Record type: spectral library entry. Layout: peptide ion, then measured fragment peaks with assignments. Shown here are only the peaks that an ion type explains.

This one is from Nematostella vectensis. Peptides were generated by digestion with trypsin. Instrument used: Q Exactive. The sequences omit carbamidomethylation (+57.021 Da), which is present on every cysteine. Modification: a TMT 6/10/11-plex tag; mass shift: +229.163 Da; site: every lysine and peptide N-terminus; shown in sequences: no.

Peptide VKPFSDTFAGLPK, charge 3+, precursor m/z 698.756
120.0804 [13] immonium F
230.1689 [51] intact tag
301.2414 [6] a1
376.2740 [17] y1
473.3262 [100] y2
586.4073 [4] y3
643.4302 [17] y4
686.4926 [9] b2
714.4675 [9] y5
902.6183 [5] a4
930.6109 [4] b4
962.5817 [4] y7
1132.6708 [54] b6
1205.7164 [4] a7
1215.7114 [3] b7-H2O
1233.7180 [22] b7
1352.7913 [12] a8
1362.7737 [5] b8-H2O
1380.7860 [15] b8
1451.8188 [13] b9
1508.8416 [23] b10
1621.9243 [4] b11
Chance of being right: 99%